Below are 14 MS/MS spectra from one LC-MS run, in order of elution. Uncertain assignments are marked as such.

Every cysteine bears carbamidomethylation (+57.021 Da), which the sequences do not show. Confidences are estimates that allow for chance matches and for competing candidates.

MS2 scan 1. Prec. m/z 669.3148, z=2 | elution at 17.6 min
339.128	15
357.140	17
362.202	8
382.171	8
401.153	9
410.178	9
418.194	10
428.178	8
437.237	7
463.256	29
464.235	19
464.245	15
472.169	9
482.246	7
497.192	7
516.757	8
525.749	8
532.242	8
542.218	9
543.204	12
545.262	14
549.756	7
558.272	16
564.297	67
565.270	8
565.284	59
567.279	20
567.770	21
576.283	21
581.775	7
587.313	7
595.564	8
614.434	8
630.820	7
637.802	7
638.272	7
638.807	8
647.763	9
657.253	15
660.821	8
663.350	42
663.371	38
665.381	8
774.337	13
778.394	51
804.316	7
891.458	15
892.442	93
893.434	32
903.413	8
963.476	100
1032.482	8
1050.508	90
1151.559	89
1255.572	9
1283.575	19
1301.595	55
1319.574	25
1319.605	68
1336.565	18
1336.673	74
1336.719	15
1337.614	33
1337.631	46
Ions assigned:
362.202 y3
463.256 y4
564.297 y5
663.371 y6
778.394 y7
892.442 y8
963.476 y9
482.246 y9++
1050.508 y10
525.749 y10++
1151.559 y11
576.283 y11++
774.337 b8
1032.482 y10-H2O
516.757 y10-H2O++
567.279 y11-H2O++
567.770 y11-NH3++
357.140 b4-H2O
428.178 b5-H2O
542.218 b6-H2O
543.204 b6-NH3
657.253 b7-H2O
1337.631 parent
418.194 internal TTSQ
Putative IDs:
1. GETSANN[Deamidated]VTTSQK | 0.95
Modified residues: deamidation on N7 | Error: +3.3 ppm | Matched intensity: 52% | Species: Chryseobacterium nematophagum | Residues whose order the peaks leave open: G1-E2, S11-K13

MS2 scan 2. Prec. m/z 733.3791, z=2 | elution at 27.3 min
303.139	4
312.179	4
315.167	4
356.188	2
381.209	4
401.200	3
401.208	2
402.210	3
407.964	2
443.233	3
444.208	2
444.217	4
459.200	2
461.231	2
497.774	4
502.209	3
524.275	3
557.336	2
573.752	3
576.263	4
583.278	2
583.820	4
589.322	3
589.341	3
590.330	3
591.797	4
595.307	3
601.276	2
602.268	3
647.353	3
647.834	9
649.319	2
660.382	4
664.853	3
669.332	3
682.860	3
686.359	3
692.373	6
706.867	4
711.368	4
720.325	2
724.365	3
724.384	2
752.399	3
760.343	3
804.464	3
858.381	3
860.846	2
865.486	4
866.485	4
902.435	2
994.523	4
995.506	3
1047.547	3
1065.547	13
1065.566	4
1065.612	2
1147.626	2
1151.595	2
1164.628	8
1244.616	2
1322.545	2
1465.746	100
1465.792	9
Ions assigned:
461.231 y4
589.322 y5
752.399 y6
865.486 y7
994.523 y8
1065.566 y9
1164.628 y10
682.860 y12++
401.200 b4
601.276 b6
315.167 y3-H2O
444.208 y4-NH3
1047.547 y9-H2O
524.275 y9-H2O++
583.278 b6-H2O
1244.616 b11-H2O
724.384 parent-H2O++
866.485 y7 13C
Putative IDs:
1. TAEVAELYKQQ[Deamidated]GK | 0.65
2. TAEVAELYKQ[Deamidated]QGK | 0.30
Localization is not certain.
Species: Chryseobacterium nematophagum

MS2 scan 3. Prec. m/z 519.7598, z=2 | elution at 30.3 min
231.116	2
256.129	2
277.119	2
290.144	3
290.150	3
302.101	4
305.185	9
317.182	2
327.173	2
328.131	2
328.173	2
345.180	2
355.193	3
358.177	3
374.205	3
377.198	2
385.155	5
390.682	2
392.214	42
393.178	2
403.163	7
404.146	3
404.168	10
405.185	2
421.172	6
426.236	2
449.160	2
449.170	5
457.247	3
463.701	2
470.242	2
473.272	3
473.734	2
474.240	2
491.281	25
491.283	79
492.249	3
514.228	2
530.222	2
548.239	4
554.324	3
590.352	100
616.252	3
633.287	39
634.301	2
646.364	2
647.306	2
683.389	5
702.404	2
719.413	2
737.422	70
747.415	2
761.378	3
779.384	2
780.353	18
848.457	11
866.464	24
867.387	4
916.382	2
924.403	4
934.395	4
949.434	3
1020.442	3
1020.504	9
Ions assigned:
305.185 y3
392.214 y4
491.283 y5
590.352 y6
737.422 y7
866.464 y8
302.101 b3
449.170 b4
548.239 b5
647.306 b6
374.205 y4-H2O
473.272 y5-H2O
719.413 y7-H2O
848.457 y8-H2O
530.222 b5-H2O
421.172 a4
277.119 internal EF
345.180 internal VSSA
Putative IDs:
1. GDEFVVSSAK | 0.99
Modified residues: none | Error: +2.0 ppm | Matched intensity: 64% | Residues whose order the peaks leave open: G1-D2, S8-K10

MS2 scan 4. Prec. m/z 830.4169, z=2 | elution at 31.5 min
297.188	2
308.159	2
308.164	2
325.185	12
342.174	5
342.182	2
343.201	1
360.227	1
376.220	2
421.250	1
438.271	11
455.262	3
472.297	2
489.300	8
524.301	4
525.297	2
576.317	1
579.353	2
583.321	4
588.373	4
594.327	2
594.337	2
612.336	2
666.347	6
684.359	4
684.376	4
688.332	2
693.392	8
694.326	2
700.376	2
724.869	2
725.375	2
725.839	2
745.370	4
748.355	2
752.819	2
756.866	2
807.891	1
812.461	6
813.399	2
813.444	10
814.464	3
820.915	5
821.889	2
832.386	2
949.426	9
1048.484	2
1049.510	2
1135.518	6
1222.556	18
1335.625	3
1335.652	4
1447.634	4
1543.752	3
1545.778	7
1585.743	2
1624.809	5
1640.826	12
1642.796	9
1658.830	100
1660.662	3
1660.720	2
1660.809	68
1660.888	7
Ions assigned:
360.227 y3
748.355 y7
949.426 y9
1048.484 y10
1135.518 y11
1222.556 y12
1335.625 y13
724.869 y14++
1545.778 y15
325.185 b3
438.271 b4
525.297 b5
612.336 b6
343.201 y3-NH3
308.159 b3-NH3
421.250 b4-NH3
594.327 b6-H2O
693.392 b7-H2O
297.188 a3
821.889 parent-NH3++
725.375 y14++ 13C
Putative IDs:
1. NPLISSVNSSDADNVK | 0.99
Modified residues: none | Error: +4.9 ppm | Matched intensity: 24% | Species: Chryseobacterium nematophagum | Residues whose order the peaks leave open: N8-S9, S10-D13, N14-K16

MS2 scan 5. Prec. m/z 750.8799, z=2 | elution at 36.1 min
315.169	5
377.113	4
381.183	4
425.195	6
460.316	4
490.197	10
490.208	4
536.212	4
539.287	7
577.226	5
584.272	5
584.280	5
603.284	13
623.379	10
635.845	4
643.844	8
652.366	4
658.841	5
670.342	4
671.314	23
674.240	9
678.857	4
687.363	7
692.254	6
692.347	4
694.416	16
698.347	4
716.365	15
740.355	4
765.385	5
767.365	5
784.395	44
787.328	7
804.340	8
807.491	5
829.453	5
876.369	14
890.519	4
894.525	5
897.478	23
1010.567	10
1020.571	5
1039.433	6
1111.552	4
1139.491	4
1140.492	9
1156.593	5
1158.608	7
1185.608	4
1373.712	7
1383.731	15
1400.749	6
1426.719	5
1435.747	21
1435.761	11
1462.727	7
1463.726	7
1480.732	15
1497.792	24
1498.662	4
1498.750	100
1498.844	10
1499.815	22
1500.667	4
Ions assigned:
584.280 y5
671.314 y6
784.395 y7
897.478 y8
1010.567 y9
635.845 y11++
490.197 b5
603.284 b6
716.365 b7
829.453 b8
767.365 y7-NH3
539.287 b6-CH4SO
652.366 b7-CH4SO
698.347 b7-H2O
Putative IDs:
1. GGDLM[Oxidation]LILSGNEHK at M+1 | 0.90
Modified residues: oxidation on M5 | Matched intensity: 27% | Species: Chryseobacterium nematophagum | Residues whose order the peaks leave open: G1-D3, L4-M5, G10-K14

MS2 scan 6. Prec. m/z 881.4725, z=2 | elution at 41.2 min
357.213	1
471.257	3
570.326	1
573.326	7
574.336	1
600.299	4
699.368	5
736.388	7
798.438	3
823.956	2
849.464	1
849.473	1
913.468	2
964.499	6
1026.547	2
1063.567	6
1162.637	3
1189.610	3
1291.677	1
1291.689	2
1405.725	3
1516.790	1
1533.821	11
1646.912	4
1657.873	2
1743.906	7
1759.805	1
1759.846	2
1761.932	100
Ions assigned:
573.326 y5
736.388 y6
849.473 y7
964.499 y8
1063.567 y9
1162.637 y10
1291.677 y11
1405.725 y12
1533.821 y13
1646.912 y14
823.956 y14++
357.213 b3
471.257 b4
600.299 b5
699.368 b6
798.438 b7
913.468 b8
1026.547 b9
1189.610 b10
1516.790 y13-NH3
1761.932 parent
Putative IDs:
1. DIKNEVVDIYPTQ[Deamidated]VK | 0.95
Modified residues: deamidation on Q13 | Error: +6.1 ppm | Matched intensity: 91% | Species: Chryseobacterium nematophagum | Residues whose order the peaks leave open: P11-K15

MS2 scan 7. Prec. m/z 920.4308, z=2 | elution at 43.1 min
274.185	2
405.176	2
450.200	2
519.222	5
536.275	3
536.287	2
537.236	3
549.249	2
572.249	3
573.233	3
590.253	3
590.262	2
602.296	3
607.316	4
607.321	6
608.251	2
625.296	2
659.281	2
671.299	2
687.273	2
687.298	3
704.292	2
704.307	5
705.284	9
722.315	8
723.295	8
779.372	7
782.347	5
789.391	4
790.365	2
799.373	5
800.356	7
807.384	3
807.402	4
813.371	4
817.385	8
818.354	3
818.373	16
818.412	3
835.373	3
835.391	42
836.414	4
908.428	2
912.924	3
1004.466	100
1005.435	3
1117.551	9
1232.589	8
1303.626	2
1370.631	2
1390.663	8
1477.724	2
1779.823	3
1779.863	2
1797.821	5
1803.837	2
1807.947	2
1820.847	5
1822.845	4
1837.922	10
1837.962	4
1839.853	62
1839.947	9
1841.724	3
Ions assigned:
274.185 y2
536.287 y4
607.321 y5
779.372 y7
908.428 y8
1232.589 y11
1303.626 y12
1390.663 y13
450.200 b5
537.236 b6
722.315 b8
835.391 b9
519.222 b6-H2O
590.253 b7-H2O
704.307 b8-H2O
705.284 b8-NH3
817.385 b9-H2O
818.373 b9-NH3
807.402 a9
1839.853 parent
Putative IDs:
1. GSAFSSANIPQ[Deamidated]GDAFDVR | 0.80
2. GSAFSSAN[Deamidated]IPQGDAFDVR | 0.20
Localization is not certain.

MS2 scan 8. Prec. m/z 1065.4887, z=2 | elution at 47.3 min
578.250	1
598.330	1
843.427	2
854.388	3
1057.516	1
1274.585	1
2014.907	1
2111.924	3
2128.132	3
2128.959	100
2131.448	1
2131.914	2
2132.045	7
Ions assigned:
598.330 y4
843.427 y7
1274.585 y11
2128.959 parent
Putative IDs:
1. DKGYDYIMDANSSAFIYR at M+1 | 0.55

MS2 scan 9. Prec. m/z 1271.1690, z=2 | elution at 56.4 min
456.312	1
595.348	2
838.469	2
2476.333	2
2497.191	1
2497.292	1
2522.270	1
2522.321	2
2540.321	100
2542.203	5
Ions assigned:
595.348 y5
838.469 y7
2540.321 parent
Putative IDs:
1. AVNTSTDFVIQLDNAIKN[Deamidated]SYVVK at M+1 | 0.40
2. AVNTSTDFVIQ[Deamidated]LDNAIKN[Deamidated]SYVVK | 0.05

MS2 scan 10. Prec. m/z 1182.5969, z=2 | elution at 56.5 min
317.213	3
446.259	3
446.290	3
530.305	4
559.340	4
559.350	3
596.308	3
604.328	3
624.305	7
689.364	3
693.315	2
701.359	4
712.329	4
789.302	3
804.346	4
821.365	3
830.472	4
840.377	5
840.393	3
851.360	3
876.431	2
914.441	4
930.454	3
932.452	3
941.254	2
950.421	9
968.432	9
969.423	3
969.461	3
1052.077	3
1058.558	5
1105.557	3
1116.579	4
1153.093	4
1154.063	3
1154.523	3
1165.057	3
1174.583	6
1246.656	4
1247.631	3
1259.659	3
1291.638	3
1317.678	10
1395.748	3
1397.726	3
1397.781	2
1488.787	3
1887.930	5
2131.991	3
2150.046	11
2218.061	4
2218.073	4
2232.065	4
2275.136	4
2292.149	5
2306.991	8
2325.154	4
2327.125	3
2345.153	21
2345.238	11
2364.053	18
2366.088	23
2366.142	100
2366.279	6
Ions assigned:
317.213 y3
446.259 y4
559.340 y5
1058.558 y10
1887.930 y17
2150.046 y19
624.305 b5
840.377 b7
968.432 b8
2218.061 b20
2131.991 y19-H2O
693.315 b6-H2O
950.421 b8-H2O
596.308 a5
Putative IDs:
1. TIFDFSEQPQLNN[Deamidated]GNVLEGIK | 0.40
2. TIFDFSEQPQLNNGN[Deamidated]VLEGIK | 0.40
3. TIFDFSEQPQLN[Deamidated]NGNVLEGIK | 0.05
Localization is not certain.

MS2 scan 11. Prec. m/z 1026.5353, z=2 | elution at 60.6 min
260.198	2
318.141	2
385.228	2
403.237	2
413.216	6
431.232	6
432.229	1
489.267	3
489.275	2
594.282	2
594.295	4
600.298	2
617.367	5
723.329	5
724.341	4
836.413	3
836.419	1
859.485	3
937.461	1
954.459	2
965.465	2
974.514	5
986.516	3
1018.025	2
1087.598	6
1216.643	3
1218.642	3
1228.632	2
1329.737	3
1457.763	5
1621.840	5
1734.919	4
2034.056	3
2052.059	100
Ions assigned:
859.485 y8
974.514 y9
1087.598 y10
1329.737 y12
1457.763 y13
1018.025 parent-NH3++
Putative IDs:
1. MKFSTQELIN[Deamidated]GIQSGNKR | 0.85
Modified residues: deamidation on N10 | Error: +4.4 ppm | Matched intensity: 12% | Species: Chryseobacterium nematophagum | Residues whose order the peaks leave open: M1-T5, E7-L8, G11-R18

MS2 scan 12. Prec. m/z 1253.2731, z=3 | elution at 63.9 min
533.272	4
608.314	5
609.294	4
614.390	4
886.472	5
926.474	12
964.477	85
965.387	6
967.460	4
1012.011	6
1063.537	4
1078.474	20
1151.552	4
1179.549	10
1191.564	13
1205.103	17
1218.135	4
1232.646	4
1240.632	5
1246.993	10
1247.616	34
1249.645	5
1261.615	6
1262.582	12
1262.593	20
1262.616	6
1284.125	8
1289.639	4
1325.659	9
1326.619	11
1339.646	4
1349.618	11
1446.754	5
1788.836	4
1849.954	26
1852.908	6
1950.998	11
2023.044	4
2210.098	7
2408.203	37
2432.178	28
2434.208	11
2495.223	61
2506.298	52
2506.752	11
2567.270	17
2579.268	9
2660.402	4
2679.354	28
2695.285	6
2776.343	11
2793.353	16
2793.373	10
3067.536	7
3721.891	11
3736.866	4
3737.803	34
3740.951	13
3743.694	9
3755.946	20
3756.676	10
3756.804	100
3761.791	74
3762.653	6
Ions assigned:
608.314 y5
964.477 y9
1063.537 y10
1325.659 y12
1849.954 y17
1950.998 y18
2210.098 y21
2408.203 y23
2495.223 y24
2679.354 y26
965.387 b9
1078.474 b10
1191.564 b11
1262.593 b12
1349.618 b13
2432.178 b24
2579.268 b25
2793.353 b27
1788.836 b18-H2O
2776.343 b27-NH3
3756.804 parent
Putative IDs:
1. N[Deamidated]GTFEASEQILASPTSTATPVTNLFDVPSTAYNGVR at M+1 | 0.70
2. N[Deamidated]GTFEASEQILASPTSTATPVTN[Deamidated]LFDVPSTAYNGVR | 0.10
3. NGTFEASEQ[Deamidated]ILASPTSTATPVTN[Deamidated]LFDVPSTAYNGVR | 0.05

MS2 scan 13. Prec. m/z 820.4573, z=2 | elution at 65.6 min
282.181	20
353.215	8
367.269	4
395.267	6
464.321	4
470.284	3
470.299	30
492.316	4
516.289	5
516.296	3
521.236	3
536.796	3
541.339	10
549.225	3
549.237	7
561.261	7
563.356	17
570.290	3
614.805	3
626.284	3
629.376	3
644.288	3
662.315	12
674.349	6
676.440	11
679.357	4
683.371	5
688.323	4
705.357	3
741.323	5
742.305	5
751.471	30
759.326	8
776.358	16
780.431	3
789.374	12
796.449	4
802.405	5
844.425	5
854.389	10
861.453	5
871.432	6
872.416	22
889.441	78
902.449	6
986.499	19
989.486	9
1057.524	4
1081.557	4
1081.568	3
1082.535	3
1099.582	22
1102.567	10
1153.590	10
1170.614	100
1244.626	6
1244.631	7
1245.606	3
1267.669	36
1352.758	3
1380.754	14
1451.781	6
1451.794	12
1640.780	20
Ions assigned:
470.299 y5
541.339 y6
751.471 y8
549.225 b5
662.315 b6
776.358 b7
889.441 b8
986.499 b9
1099.582 b10
1170.614 b11
1267.669 b12
1380.754 b13
1451.794 b14
759.326 b7-NH3
871.432 b8-H2O
872.416 b8-NH3
1081.568 b10-H2O
1153.590 b11-NH3
521.236 a5
861.453 a8
1352.758 a13
282.181 internal PIA
395.267 internal IPIA
492.316 internal PIAPI
563.356 internal PIAPIA
Putative IDs:
1. SPSNYLNIPIAPIAIG | 0.99
Modified residues: none | Error: +1.2 ppm | Matched intensity: 69% | Species: Chryseobacterium nematophagum | Residues whose order the peaks leave open: S1-Y5, I15-G16

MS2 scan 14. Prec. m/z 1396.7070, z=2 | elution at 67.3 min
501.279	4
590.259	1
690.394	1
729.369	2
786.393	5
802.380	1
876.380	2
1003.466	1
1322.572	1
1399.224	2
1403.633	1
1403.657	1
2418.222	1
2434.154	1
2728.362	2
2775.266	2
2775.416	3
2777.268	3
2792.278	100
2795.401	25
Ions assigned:
690.394 y6
2418.222 y23
876.380 b9
Putative IDs:
1. IGM[Oxidation]GTSSPEPSAILDLTSTN[Deamidated]LGFLTPR | 0.40
2. IGM[Oxidation]GTSSPEPSAILDLTSTNLGFLTPR at M+1 | 0.05
Either deamidation, or the instrument picked a heavier isotope.

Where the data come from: Taxonomy: Chryseobacterium nematophagum. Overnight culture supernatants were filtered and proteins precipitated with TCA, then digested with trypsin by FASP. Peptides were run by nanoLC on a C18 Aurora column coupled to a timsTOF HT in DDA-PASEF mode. Experimental condition: material: culture supernatant (secreted proteins); genotype: wild type; time: overnight culture; extract: TCA precipitation. Proteolysis was carried out with trypsin. Recorded on timsTOF HT.